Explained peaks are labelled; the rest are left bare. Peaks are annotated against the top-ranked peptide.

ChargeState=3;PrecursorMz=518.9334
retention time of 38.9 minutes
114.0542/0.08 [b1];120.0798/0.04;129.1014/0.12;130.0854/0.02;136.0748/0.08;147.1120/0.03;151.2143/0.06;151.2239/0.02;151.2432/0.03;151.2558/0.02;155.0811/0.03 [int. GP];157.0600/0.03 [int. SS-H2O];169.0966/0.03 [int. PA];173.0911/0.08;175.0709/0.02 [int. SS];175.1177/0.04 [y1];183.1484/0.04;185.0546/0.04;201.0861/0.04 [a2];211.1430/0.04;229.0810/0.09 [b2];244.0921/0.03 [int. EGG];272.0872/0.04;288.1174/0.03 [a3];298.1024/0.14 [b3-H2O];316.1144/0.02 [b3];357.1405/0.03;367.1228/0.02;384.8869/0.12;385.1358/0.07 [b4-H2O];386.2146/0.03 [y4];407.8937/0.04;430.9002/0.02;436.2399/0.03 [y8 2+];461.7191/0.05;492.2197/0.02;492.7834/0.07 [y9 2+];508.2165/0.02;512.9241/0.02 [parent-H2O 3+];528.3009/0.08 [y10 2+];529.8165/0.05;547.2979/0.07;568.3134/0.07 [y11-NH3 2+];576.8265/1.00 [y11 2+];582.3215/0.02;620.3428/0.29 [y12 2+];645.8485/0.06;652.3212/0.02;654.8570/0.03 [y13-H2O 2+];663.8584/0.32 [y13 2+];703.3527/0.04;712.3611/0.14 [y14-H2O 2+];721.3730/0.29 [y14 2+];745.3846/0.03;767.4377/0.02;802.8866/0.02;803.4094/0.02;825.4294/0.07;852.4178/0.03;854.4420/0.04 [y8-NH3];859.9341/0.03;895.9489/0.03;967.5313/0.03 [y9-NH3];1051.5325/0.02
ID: [Acetyl]-ADSSPALSLREGGPR, almost certain
Molecular formula: C64H107N21O24 | Theoretical neutral mass: 1553.7798 Da | Explained intensity: 67% | Protein match: LysM and putative peptidoglycan-binding domain-containing protein 2 (LYSMD2, Q8IV50) | Precursor neutral mass: 1553.778 Da

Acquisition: Taxonomy: Homo sapiens. Sample details: strain: HAP1; material: cells; genotype: ADO knockout, transfected with JUNB-FLAG plasmid; health: chronic myelogenous leukemia derived cell line; treatment: non-targeting control siRNA; dose: 25 nM siRNA; medium: IMDM; extract: JUNB-FLAG immunoprecipitation (Flag-Trap), Arg-C digest. MS2 spectra: HCD, acquired on Orbitrap Eclipse.